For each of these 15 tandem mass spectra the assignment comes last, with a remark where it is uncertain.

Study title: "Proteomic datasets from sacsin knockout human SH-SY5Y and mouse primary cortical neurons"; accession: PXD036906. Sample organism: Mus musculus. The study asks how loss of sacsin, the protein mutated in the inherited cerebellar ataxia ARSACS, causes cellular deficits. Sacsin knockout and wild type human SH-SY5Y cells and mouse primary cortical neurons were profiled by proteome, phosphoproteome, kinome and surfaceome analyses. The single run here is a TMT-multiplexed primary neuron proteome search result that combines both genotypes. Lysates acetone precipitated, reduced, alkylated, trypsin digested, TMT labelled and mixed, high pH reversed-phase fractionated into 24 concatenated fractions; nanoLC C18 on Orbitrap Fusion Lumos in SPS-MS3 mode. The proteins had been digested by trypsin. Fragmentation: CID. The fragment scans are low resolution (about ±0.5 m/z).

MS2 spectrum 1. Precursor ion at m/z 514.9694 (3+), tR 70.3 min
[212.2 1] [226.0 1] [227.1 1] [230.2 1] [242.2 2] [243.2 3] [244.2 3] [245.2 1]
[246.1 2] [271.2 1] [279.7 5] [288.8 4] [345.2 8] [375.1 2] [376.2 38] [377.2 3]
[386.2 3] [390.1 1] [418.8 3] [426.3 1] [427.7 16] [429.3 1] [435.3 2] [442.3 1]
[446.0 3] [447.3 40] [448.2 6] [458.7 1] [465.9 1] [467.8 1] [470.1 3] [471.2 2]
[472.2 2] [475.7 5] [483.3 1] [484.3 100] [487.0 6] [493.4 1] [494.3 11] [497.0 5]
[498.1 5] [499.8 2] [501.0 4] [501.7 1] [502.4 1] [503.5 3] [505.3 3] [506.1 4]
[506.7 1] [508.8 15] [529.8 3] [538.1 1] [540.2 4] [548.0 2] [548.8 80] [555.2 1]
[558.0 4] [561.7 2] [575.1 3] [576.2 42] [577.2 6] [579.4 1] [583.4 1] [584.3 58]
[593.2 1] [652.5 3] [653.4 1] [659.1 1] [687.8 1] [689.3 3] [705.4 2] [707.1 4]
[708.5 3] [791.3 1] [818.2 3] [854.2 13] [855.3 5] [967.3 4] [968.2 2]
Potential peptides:
  (+229.16)-YTVNFLEAK(+229.16): 99%
Precursor error: +0.3 ppm; Matched intensity: 75%; Bond coverage: 5 of 8; Protein: Histone-arginine methyltransferase CARM1 (Carm1, Q9WVG6); Taxon: Mus musculus
Identified fragments: y(4)++ or b(4)-H2O++ (345.2); y(1) (376.2); y(1) iso1 (377.2); b(5)++ (427.7); y(2) (447.3); y(2) iso1 (448.2); b(6)++ (484.3); b(2) (494.3); parent-H2O+++ (508.8); b(7)++ (548.8); y(3) (576.2); y(3) iso1 (577.2); b(8)++ (584.3); b(5) (854.2); b(5) iso1 (855.3)

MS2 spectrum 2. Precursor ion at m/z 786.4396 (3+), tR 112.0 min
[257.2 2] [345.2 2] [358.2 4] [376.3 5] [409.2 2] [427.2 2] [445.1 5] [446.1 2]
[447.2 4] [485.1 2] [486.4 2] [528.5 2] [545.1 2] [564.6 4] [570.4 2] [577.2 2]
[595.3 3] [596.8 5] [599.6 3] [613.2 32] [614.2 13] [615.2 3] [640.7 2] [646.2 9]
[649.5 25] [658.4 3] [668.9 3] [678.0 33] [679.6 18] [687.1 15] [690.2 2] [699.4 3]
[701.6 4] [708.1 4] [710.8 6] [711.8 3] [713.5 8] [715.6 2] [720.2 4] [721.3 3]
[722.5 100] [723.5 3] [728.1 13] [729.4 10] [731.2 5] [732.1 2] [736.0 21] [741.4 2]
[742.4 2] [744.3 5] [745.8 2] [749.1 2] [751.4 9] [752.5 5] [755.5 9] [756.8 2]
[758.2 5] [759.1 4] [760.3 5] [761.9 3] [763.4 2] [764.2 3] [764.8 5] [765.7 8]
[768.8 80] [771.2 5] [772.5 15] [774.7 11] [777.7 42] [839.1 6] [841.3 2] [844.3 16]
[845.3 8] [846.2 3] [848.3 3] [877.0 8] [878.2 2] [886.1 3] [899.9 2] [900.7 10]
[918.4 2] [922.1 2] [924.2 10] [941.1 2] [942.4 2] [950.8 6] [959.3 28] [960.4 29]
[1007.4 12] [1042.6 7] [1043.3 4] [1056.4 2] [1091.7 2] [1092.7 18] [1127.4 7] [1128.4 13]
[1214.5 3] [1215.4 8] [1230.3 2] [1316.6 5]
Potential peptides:
  (+229.16)-FTVTYTLLNNLQDFLAVR: 90%
Precursor error: -1.0 ppm; Matched intensity: 5%; Bond coverage: 6 of 17; Protein: Trafficking protein particle complex subunit 14 (Trappc14, Q3UTZ3); Taxon: Mus musculus
Identified fragments: y(3) (345.2); y(10)++ (595.3); b(11)++ (755.5); y(7) (848.3); b(13)++ (877.0); b(6) (942.4); b(15)++ (1007.4); b(16)++ (1042.6)

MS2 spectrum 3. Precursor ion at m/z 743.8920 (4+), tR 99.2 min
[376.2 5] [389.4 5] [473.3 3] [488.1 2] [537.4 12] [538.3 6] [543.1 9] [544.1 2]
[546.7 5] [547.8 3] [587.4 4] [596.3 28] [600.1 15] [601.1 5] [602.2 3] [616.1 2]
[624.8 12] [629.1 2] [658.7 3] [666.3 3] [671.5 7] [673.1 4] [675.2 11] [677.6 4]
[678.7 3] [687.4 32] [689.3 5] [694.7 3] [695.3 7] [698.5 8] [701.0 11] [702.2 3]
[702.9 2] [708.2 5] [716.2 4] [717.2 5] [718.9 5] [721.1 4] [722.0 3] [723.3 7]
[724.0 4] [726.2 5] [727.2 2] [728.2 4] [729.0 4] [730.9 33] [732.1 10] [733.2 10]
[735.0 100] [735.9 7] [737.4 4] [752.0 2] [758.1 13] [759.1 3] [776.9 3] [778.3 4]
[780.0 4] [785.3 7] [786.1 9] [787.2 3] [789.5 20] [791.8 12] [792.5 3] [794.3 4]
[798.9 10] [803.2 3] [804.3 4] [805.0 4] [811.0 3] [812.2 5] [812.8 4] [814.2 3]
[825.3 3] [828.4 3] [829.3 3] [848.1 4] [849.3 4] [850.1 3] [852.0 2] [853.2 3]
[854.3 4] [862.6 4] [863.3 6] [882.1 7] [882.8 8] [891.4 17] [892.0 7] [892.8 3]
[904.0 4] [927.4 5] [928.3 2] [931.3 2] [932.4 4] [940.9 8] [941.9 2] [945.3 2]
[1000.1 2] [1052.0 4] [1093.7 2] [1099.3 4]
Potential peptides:
  (+229.16)-SIELDGTFVGTEVPGELGALGTGPAEAR: 90%
Precursor error: +1.6 ppm; Matched intensity: 24%; Bond coverage: 10 of 27
Identified fragments: y(5) (543.1); y(5) iso1 (544.1); b(9)++ (596.3); y(6) (600.1); y(6) iso1 (601.1); b(10)++ (624.8); b(11)++ (675.2); y(15)++ (698.5); y(7) (701.0); y(8) (758.1); y(8) iso1 (759.1); b(13)++ (789.5); y(19)++ (891.4); y(20)++ (940.9); b(7) (945.3)

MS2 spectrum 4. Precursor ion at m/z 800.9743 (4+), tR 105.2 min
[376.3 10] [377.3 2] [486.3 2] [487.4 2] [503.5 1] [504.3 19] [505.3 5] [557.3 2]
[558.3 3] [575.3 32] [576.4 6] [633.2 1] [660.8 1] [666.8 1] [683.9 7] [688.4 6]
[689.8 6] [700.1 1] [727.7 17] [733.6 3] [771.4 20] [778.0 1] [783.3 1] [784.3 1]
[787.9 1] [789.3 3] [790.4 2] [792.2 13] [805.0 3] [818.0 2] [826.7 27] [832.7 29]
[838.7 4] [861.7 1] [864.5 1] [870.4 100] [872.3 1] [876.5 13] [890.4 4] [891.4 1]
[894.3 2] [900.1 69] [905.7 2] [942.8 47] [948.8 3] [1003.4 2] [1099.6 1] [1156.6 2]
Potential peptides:
  (+229.16)-VVHLLNDQHLGVVTAATSLITTLAQK(+229.16): 99%
Precursor error: -0.5 ppm; Matched intensity: 57%; Bond coverage: 6 of 25; Protein: AP-2 complex subunit alpha-2 (Ap2a2, P17427); Taxon: Mus musculus
Identified fragments: y(1) (376.3); y(1) iso1 (377.3); y(2)-NH3 (487.4); y(2) (504.3); y(2) iso1 (505.3); y(3)-NH3 (558.3); y(3) (575.3); y(3) iso1 (576.4); y(4) (688.4); b(20)+++ or y(5)-H2O (771.4); y(5) (789.3); y(5) iso1 (790.4); b(22)-H2O+++ or b(22)-NH3+++ (832.7); b(23)+++ (876.5); y(6) (890.4); y(6) iso1 (891.4); b(24)+++ (900.1); b(25)+++ (942.8); b(20)++ (1156.6)

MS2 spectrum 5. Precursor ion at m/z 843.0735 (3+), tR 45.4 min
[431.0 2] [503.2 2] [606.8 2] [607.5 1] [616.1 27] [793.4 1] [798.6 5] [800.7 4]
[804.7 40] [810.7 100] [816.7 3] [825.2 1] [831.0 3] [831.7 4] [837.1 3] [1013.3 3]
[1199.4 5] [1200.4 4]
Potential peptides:
  (+229.16)-EVSGPNETSS(+79.97)PGSEK(+229.16)PSGSR: 35%
  (+229.16)-EVSGPNETS(+79.97)SPGSEK(+229.16)PSGSR: 10%
  (+229.16)-EVSGPNETSSPGS(+79.97)EK(+229.16)PSGSR: 5%
  (+229.16)-EVSGPNET(+79.97)SSPGSEK(+229.16)PSGSR: 5%
  other: 45%
The doubt is over which residue is modified.
Identified fragments, taking the likeliest candidate: y(6)++ (431.0); y(5) (503.2); y(10)++ (616.1); parent-H3PO4+++ (810.7); parent-H2O+++ (837.1); b(15)++ (1013.3); b(10)-H3PO4 (1199.4); b(10)-H3PO4 iso1 (1200.4)

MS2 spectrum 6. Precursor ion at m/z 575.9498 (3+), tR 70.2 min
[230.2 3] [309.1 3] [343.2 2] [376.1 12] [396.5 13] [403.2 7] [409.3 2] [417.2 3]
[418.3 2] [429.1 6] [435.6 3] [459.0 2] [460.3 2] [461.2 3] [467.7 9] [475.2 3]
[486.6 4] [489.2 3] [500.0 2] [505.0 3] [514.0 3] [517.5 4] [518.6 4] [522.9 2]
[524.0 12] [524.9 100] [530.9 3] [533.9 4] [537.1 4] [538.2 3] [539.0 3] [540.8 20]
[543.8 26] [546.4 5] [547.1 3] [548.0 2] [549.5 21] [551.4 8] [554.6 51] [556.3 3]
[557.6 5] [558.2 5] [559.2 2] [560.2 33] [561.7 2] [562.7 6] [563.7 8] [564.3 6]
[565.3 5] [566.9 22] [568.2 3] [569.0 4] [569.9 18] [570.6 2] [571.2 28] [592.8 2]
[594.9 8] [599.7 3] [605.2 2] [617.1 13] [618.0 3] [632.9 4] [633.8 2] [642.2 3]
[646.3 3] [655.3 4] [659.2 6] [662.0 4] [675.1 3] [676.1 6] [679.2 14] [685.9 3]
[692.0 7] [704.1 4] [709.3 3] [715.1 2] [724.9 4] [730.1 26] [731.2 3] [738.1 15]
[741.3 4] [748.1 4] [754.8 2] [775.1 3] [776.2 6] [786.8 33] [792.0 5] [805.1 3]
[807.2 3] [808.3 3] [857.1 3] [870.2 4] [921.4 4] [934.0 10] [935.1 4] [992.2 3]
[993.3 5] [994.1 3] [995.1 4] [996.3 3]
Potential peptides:
  (+229.16)-TMTELEIDM(+15.99)NQR: 90%
Precursor error: -0.0 ppm; Matched intensity: 9%; Bond coverage: 3 of 11; Protein: Ubiquitin carboxyl-terminal hydrolase 5 (Usp5, P56399); Taxon: Mus musculus
Identified fragments: y(6)++ (396.5); y(3) (417.2); b(6)++ (467.7); b(7)++ (524.0); parent-H2O+++ (569.9); y(5) (679.2)

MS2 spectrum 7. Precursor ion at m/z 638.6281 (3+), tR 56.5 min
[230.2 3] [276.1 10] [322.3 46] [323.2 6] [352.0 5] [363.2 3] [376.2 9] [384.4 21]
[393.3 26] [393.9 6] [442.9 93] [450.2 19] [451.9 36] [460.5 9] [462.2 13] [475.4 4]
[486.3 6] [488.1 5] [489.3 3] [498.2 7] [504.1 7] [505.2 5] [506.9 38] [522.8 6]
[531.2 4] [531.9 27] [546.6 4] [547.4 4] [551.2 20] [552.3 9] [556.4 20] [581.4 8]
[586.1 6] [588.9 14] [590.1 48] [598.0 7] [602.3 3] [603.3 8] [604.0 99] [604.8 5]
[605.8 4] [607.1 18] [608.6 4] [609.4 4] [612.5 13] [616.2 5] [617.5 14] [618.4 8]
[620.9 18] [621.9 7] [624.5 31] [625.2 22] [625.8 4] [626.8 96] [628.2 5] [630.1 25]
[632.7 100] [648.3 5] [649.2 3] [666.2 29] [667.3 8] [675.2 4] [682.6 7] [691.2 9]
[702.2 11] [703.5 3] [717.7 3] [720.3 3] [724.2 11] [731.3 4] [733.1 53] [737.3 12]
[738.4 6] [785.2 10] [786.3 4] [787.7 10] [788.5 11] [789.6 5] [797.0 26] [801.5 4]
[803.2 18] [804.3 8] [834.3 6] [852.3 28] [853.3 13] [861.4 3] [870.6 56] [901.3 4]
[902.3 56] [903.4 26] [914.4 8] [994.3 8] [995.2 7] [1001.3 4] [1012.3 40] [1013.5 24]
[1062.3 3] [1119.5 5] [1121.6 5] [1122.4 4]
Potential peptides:
  (+229.16)-NC(+57.02)PTTVC(+57.02)DADTQFR: 99%
Precursor error: +0.7 ppm; Matched intensity: 49%; Bond coverage: 11 of 13; Protein: Sortilin-related receptor (Sorl1, O88307); Taxon: Mus musculus
Identified fragments: y(4)++ (276.1); y(2) (322.3); y(3) (450.2); b(6)++ (451.9); b(2) (504.1); y(8)++ (506.9); b(7)++ (531.9); y(4) (551.2); y(4) iso1 (552.3); y(9)++ (556.4); y(10)++ (607.1); b(9)++ (624.5); parent-H2O+++ (632.7); y(5) (666.2); y(5) iso1 (667.3); b(4) (702.2); y(6)-NH3 (720.3); b(11)++ (733.1); y(6) (737.3); y(6) iso1 (738.4); b(12)++ (797.0); b(5) (803.2); b(5) iso1 (804.3); y(7) (852.3); y(7) iso1 (853.3); b(13)++ (870.6); b(6) (902.3); b(6) iso1 (903.4); y(8) (1012.3); y(8) iso1 (1013.5)

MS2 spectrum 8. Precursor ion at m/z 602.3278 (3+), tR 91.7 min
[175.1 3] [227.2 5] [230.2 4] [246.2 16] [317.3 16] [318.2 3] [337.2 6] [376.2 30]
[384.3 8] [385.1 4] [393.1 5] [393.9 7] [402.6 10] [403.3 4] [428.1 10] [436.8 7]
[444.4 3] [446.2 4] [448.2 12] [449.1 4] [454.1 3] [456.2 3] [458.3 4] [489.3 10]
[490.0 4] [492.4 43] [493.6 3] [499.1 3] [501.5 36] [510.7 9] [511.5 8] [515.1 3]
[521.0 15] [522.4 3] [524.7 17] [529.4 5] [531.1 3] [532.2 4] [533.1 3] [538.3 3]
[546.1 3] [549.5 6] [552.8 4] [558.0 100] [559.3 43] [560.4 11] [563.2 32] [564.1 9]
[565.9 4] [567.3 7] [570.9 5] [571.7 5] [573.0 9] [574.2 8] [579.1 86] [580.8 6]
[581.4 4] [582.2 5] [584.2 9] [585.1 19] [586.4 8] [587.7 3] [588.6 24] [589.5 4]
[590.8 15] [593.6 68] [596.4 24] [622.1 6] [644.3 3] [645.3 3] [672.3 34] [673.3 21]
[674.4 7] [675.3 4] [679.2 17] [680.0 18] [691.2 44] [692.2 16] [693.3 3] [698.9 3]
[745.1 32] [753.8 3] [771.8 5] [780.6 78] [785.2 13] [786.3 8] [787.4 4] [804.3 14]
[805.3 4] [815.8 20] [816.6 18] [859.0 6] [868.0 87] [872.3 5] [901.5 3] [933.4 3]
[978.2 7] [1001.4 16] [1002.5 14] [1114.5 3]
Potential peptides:
  (+229.16)-VELTLSELQDMAAR: 99%
Precursor error: +0.7 ppm; Matched intensity: 44%; Bond coverage: 11 of 13; Protein: Apoptosis-stimulating of p53 protein 1 (Ppp1r13b, Q62415); Taxon: Mus musculus
Identified fragments: y(1) (175.1); y(2) (246.2); y(3) (317.3); y(7)++ (402.6); y(4) (448.2); y(4) iso1 (449.1); b(2) (458.3); b(7)-H2O++ (492.4); b(7)++ (501.5); y(9)++ (510.7); b(8)++ (558.0); y(5) (563.2); y(5) iso1 (564.1); y(10)++ (567.3); parent-H2O+++ (596.4); b(4) (672.3); b(10)++ (679.2); y(6) (691.2); y(6) iso1 (692.2); b(11)++ (745.1); b(12)++ (780.6); y(7) (804.3); y(7) iso1 (805.3); b(13)++ (815.8); b(6) (872.3); y(8) (933.4); b(7) (1001.4)

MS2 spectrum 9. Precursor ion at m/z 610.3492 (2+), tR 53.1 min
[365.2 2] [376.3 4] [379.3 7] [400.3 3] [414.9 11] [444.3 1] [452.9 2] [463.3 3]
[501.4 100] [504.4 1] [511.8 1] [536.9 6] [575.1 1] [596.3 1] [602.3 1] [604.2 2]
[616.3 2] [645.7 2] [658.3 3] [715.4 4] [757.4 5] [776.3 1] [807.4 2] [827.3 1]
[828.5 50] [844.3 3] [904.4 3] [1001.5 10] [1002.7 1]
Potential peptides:
  (+229.16)-VDGDIDK(+229.16): 75%
  other: 25%
Identified fragments: y(1) (376.3); b(3) (501.4); b(6) (844.3)

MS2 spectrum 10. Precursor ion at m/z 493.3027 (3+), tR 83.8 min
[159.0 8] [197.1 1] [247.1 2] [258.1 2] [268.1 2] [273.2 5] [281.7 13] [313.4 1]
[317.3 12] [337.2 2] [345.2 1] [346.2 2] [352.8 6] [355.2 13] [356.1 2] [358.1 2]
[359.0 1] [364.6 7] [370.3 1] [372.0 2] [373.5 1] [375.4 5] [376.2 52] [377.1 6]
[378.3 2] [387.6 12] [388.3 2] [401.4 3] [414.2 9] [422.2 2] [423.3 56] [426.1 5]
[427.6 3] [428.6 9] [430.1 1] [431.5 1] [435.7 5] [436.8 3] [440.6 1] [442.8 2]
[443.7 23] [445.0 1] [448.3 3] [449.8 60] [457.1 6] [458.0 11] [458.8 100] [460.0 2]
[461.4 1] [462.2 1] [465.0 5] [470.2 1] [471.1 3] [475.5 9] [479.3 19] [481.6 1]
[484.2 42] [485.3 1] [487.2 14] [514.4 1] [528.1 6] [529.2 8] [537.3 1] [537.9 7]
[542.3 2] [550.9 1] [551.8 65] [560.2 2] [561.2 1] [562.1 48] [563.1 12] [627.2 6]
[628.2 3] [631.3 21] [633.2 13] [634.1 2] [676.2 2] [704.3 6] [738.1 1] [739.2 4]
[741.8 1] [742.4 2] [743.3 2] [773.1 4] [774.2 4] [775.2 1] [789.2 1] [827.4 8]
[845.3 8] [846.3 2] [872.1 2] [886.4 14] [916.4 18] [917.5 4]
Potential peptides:
  (+229.16)-VGQIFAAWK(+229.16): 98%
Precursor error: +0.3 ppm; Matched intensity: 64%; Bond coverage: 5 of 8
Identified fragments: imm W (159.0); y(2)++ (281.7); y(3)++ (317.3); y(1) (376.2); y(1) iso1 (377.1); b(5)++ (387.6); b(6)-H2O++ (414.2); b(6)++ (423.3); y(5)++ (426.1); b(7)-H2O++ (449.8); b(7)++ (458.8); parent-H2O+++ (487.2); b(8)++ (551.8); y(2) (562.1); y(2) iso1 (563.1); b(4) (627.2); b(4) iso1 (628.2); y(3) (633.2); y(3) iso1 (634.1); y(4) (704.3); b(6)-H2O (827.4); b(6) (845.3); b(6) iso1 (846.3); b(7) (916.4); b(7) iso1 (917.5)

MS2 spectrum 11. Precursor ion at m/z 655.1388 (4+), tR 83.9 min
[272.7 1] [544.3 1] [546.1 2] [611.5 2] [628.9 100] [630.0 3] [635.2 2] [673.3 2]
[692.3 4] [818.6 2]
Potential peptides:
  (+229.16)-TGLQHLAPAHPLGLPVANGPAK(+229.16): 90%
Precursor error: -0.3 ppm; Matched intensity: 5%; Bond coverage: 2 of 21; Protein: Diacylglycerol kinase iota (Dgki, D3YWQ0); Taxon: Mus musculus
Identified fragments: b(14)+++ (546.1); b(19)+++ (692.3)

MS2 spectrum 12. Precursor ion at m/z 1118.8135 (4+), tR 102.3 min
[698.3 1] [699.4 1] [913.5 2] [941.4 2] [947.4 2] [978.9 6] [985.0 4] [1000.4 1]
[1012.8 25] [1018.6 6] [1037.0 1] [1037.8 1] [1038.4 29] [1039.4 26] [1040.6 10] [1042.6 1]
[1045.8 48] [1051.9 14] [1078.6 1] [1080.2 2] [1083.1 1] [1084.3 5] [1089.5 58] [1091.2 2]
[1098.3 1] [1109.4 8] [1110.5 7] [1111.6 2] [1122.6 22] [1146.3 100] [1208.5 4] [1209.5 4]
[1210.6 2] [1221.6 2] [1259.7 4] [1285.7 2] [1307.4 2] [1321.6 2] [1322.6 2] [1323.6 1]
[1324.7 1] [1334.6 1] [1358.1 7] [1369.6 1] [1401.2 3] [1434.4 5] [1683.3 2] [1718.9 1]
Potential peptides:
  (+229.16)-LEDEGGYFC(+57.02)QLYTEDTHHQIATLTVLVAPENPVVEVR: 90%
Precursor error: +0.9 ppm; Matched intensity: 15%; Bond coverage: 4 of 36; Protein: Cell adhesion molecule 4 (Cadm4, Q8R464); Taxon: Mus musculus
Identified fragments: y(9) (1038.4); y(10) (1109.4); b(8)-H2O (1122.6); y(11) (1208.5); y(12) (1321.6); y(12) iso1 (1322.6)

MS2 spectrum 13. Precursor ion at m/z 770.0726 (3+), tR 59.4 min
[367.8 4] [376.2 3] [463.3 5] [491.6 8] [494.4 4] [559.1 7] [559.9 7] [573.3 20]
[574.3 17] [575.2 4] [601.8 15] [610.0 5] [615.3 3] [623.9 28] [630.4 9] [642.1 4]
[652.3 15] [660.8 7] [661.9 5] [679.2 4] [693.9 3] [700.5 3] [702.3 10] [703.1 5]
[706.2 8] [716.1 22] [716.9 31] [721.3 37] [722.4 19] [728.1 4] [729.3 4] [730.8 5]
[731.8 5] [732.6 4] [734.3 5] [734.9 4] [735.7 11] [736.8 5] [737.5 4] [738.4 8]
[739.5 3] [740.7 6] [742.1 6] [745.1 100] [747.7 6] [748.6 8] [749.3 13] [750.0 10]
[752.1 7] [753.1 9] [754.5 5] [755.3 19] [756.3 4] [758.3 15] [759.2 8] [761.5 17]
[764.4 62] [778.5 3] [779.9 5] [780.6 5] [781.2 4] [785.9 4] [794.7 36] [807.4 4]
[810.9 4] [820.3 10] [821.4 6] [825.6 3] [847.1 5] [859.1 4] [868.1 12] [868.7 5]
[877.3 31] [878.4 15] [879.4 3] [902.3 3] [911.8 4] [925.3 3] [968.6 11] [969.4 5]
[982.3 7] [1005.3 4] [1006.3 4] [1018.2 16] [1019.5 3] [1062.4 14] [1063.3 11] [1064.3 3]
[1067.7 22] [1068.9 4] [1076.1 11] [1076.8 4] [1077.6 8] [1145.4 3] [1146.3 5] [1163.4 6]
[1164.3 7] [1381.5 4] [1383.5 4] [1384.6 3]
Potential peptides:
  (+229.16)-RYNVYGYTGQGVFSNVVR: 99%
Precursor error: -0.1 ppm; Matched intensity: 46%; Bond coverage: 12 of 17
Identified fragments: b(7)++ or y(11)-H2O++ (573.3); b(8)++ (623.9); b(9)++ (652.3); b(10)++ (716.1); y(6) (721.3); y(6) iso1 (722.4); b(11)-H2O++ (735.7); b(11)++ (745.1); b(12)++ (794.7); y(7) (820.3); y(7) iso1 (821.4); b(13)++ (868.1); y(8) (877.3); y(8) iso1 (878.4); b(5) (925.3); b(15)++ (968.6); b(6) (982.3); y(9) (1005.3); b(16)++ (1018.2); y(10) (1062.4); y(10) iso1 (1063.3); b(17)++ (1067.7); y(11) (1163.4); y(13) (1383.5); y(13) iso1 (1384.6)

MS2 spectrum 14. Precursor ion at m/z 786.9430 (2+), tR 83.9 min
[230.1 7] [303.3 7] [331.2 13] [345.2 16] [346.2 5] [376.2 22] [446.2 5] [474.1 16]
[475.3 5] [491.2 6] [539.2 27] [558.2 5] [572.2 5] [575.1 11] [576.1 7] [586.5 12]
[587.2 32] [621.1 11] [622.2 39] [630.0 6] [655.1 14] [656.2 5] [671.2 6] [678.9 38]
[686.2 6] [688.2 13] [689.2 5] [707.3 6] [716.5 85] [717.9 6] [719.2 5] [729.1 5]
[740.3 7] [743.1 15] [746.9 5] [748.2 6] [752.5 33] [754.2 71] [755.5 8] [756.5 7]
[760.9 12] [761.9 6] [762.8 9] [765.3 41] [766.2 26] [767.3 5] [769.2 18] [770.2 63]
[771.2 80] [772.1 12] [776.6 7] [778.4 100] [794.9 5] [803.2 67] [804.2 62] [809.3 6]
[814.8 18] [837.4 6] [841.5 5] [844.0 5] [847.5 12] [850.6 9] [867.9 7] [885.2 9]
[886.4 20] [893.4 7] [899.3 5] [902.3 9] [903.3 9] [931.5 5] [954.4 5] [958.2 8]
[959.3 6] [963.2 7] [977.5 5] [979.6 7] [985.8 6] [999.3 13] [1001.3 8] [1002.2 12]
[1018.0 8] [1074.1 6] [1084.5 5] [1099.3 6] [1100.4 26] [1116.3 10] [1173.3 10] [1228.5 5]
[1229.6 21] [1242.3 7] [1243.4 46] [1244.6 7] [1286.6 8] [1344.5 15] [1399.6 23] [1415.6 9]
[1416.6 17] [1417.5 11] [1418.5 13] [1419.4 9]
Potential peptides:
  (+229.16)-DETLDVVNGLLR: 99%
Precursor error: -0.5 ppm; Matched intensity: 15%; Bond coverage: 7 of 11; Protein: 7-methylguanosine phosphate-specific 5'-nucleotidase (Nt5c3b, Q3UFY7); Taxon: Mus musculus
Identified fragments: b(1) (345.2); a(2) (446.2); b(2) (474.1); b(2) iso1 (475.3); y(5) (572.2); b(3) (575.1); b(4) (688.2); b(4) iso1 (689.2); y(7) (770.2); b(5) (803.2); y(8) (885.2); b(6) (902.3); b(7) (1001.3); y(11) (1228.5)

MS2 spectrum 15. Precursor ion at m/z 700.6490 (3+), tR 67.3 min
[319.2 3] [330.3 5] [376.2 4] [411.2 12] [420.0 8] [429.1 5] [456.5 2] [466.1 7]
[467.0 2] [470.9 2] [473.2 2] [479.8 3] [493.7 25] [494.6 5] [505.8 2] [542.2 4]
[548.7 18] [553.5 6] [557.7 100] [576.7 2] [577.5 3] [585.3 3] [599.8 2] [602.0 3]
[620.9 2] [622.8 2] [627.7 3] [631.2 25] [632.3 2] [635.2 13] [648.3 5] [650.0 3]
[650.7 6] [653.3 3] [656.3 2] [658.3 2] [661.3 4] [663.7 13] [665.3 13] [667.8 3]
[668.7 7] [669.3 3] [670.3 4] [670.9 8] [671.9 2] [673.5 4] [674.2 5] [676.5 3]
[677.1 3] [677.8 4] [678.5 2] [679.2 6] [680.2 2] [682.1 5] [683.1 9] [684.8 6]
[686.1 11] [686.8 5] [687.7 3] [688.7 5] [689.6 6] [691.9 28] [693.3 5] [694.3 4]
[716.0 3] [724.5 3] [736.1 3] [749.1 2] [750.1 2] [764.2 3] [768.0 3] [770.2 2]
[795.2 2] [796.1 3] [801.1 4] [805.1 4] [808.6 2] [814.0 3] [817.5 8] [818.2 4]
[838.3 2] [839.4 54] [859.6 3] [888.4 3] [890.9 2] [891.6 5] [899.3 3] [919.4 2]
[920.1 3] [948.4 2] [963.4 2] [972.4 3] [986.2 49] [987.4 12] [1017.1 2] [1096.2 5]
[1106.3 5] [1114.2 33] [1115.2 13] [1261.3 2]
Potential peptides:
  (+229.16)-QYC(+57.02)SAFPDTDGYFGSR: 99%
Precursor error: -0.3 ppm; Matched intensity: 50%; Bond coverage: 5 of 15; Protein: mRNA (2'-O-methyladenosine-N(6)-)-methyltransferase (Pcif1, P59114); Taxon: Mus musculus
Identified fragments: b(5)++ (420.0); y(4) (466.1); y(4) iso1 (467.0); b(6)++ (493.7); y(10)-H2O++ (548.7); y(10)++ (557.7); y(11)++ (631.2); y(6) (686.1); y(7) (801.1); b(5) (839.4); b(6) (986.2); b(6) iso1 (987.4); y(10) (1114.2); y(10) iso1 (1115.2); y(11) (1261.3)